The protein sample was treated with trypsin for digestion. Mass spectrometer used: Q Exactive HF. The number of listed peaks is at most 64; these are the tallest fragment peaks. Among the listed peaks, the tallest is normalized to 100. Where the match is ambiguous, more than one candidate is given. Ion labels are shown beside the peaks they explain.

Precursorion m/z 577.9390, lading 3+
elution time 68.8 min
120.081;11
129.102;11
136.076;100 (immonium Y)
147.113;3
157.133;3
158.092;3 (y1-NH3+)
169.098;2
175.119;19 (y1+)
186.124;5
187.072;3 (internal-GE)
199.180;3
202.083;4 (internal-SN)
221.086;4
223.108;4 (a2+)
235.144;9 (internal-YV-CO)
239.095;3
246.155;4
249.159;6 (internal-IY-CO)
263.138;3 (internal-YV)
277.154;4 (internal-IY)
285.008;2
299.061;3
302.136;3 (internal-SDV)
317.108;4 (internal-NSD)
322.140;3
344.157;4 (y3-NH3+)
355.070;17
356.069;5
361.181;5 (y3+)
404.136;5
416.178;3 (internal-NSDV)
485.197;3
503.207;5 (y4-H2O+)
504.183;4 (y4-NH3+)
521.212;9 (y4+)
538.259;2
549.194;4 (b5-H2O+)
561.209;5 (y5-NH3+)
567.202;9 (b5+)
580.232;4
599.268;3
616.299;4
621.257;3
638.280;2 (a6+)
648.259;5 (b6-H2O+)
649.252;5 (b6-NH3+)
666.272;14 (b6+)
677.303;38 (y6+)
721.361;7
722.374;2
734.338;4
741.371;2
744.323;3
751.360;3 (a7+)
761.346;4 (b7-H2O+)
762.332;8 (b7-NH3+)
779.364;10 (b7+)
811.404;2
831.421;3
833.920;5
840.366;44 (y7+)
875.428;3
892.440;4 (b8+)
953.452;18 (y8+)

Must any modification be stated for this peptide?
Yes, carbamidomethylation on C12.

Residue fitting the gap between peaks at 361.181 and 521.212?
Gap 160.031: cysteine (C) with carbamidomethylation, residue mass 160.031.

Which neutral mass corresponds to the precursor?
M = (m/z − 1.00728) × 3 = 1730.795 Da.

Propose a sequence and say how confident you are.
{"YSNSDVIIYVGC[Carbamidomethyl]GER": 0.99}

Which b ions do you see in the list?
b5, b6, b7 and b8.

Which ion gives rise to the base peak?
The peak at m/z 136.076 comes from immonium Y, that is, the immonium ion of tyrosine.

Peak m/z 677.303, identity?
m/z 677.303 = y6+; the last 6 residues (VGCGER), charge 1+.

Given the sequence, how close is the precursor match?
The theoretical m/z is 577.9384, which gives an error of +1.0 ppm.